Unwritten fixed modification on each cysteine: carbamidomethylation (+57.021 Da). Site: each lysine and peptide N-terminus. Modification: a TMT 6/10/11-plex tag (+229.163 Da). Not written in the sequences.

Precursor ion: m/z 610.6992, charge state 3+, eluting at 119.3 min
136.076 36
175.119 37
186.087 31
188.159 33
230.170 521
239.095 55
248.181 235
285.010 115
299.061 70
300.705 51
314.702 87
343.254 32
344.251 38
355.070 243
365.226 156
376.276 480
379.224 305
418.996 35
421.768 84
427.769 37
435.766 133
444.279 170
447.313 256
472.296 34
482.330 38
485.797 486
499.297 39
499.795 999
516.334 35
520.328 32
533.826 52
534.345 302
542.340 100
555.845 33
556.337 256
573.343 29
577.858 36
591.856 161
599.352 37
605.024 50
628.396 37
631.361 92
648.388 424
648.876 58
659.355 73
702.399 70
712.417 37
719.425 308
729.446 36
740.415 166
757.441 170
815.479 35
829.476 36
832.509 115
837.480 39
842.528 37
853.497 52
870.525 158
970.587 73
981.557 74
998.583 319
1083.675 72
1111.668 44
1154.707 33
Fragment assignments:
186.087 → internal AN
230.170 → intact tag
314.702 → b3++
376.276 → y1+
379.224 → b4++
435.766 → b5++
447.313 → y2+
482.330 → b2-NH3+
499.795 → b6++
516.334 → y3-H2O+
534.345 → y3+
556.337 → b7++
591.856 → b8++
605.024 → precursor-NH3+++
628.396 → b3+
631.361 → y4-NH3+
648.388 → y4+
648.876 → b9++
702.399 → y5-NH3+
719.425 → y5+
729.446 → a4+
740.415 → b4-NH3+
757.441 → b4+
815.479 → y6-NH3+
832.509 → y6+
842.528 → a5+
853.497 → b5-NH3+
870.525 → b5+
970.587 → a6+
981.557 → b6-NH3+
998.583 → b6+
1083.675 → a7+
1111.668 → b7+
Best hit: RLEELQLANSAK
Posterior probability: 99%
Mods: only the fixed ones; Formula: C74[13C]8H142N20[15N]2O24; Bonds covered: 9 of 11; Species: Homo sapiens; Residues the ladder does not order: R1-E3

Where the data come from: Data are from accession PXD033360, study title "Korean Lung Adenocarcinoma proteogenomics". The sample under study is from Homo sapiens. The sample: material: lung tissue; clinical group: never-smoker lung adenocarcinoma without EGFR or ALK alteration; extract: tryptic peptides, high-pH reversed-phase fraction, global proteome; fraction: 2. Digestion enzyme: trypsin. The spectra come from Q Exactive, and fragmentation was by HCD.